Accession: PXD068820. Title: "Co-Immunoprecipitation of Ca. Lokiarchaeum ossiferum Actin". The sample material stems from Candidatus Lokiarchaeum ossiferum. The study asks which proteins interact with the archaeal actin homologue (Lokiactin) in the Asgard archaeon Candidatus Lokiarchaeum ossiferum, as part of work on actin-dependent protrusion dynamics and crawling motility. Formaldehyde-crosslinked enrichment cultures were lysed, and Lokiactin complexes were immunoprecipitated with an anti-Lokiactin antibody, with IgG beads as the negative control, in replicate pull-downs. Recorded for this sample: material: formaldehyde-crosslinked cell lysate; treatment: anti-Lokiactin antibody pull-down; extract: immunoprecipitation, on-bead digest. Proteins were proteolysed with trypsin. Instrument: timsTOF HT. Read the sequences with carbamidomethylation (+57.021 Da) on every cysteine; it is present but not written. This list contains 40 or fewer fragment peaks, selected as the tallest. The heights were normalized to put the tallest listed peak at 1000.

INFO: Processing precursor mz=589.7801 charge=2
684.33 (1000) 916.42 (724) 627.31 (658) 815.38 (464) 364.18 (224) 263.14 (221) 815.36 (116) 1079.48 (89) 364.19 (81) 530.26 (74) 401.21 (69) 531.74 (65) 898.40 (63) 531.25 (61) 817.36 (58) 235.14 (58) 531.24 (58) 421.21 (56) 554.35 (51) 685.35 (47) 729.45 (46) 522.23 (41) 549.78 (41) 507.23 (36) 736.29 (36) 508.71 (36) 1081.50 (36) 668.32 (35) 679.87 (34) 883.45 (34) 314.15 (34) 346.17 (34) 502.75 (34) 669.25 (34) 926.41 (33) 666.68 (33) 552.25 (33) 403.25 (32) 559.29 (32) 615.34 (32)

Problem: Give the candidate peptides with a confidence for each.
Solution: VYTMGPPREE
Match probability: 0.99

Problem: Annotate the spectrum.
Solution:
- 235.14: a2
- 263.14: b2
- 314.15: y5²⁺
- 346.17: b3-H2O
- 364.19: b3
- 530.26: y4
- 531.24: y9-H2O²⁺
- 531.74: y9-NH3²⁺
- 552.25: b5
- 627.31: y5
- 684.33: y6
- 815.38: y7
- 898.40: y8-H2O
- 916.42: y8
- 1079.48: y9

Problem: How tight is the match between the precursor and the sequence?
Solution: The calculated m/z comes out at 589.7792, for an error of +1.6 ppm.